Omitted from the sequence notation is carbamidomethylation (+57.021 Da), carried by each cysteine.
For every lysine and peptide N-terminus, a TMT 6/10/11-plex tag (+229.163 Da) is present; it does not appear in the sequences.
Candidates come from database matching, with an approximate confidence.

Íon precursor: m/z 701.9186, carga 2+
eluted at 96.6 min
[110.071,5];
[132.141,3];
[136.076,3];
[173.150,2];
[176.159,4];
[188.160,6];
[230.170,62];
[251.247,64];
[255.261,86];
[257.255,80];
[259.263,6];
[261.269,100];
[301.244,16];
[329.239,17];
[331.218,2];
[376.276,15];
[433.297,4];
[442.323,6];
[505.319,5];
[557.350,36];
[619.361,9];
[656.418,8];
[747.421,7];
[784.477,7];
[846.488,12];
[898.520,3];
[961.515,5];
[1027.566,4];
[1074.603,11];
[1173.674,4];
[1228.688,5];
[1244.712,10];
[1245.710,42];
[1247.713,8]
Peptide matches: no peptide assigned
Measured neutral mass: 1401.823 Da

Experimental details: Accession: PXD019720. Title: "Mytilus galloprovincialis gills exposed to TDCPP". The biological material was derived from Mytilus galloprovincialis. Sample details: run type: fraction series; material: gills; mixed conditions: control, solvent control (acetone) and TDCPP 10 µg/L at 7 and 28 days; extract: high pH reversed-phase peptide fraction; fraction: fraction 4. Digestion of the proteins employed trypsin. The mass spectrometer used for acquisition was LTQ Orbitrap Elite.